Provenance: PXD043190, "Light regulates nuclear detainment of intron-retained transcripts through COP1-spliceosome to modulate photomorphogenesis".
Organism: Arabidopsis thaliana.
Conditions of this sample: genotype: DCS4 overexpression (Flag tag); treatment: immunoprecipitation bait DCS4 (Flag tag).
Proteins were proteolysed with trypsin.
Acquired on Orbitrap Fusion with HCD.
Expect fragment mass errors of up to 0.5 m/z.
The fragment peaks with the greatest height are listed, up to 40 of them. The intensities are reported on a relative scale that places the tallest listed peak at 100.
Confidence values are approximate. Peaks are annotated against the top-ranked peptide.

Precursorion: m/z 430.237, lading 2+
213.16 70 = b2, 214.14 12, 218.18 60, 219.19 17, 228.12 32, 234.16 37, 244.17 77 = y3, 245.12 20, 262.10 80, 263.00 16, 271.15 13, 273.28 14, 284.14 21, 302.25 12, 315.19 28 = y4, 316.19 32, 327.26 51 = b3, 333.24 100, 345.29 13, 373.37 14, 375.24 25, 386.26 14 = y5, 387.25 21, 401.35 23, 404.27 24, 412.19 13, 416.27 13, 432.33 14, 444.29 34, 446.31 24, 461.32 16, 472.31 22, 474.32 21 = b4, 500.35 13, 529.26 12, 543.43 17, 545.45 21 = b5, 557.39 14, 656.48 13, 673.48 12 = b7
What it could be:
* VINFAAGPA - 99%
Mods: none; Bonds covered: 6 of 8; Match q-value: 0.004; Termini: one end was not made by the enzyme